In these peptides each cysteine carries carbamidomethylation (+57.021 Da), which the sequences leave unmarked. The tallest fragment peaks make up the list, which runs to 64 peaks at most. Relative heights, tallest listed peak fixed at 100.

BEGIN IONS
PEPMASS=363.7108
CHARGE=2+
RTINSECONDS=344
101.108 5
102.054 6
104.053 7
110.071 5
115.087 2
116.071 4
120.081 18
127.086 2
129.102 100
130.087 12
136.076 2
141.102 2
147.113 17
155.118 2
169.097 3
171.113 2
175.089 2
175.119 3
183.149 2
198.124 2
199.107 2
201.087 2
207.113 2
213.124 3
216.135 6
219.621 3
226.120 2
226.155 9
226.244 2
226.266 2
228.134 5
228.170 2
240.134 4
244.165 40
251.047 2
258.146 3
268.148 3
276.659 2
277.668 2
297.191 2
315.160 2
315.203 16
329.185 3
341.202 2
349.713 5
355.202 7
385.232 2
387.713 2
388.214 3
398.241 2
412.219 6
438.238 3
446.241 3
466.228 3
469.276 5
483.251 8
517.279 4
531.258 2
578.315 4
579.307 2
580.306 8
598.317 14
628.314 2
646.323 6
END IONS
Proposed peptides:
1. KDPAPAK (prob. 55%)
Peaks accounted for: 147.113 is y1, 315.203 is y3, 598.317 is y6, 412.219 is b4, 580.306 is b6, 129.102 is y1-H2O, 130.087 is y1-NH3, 297.191 is y3-H2O, 226.120 is b2-H2O, 101.108 is a1, 216.135 is a2, 355.202 is precursor-NH3++, 240.134 is internal-APA

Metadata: Proteolysis: trypsin. Analysis was carried out on Orbitrap Exploris 480.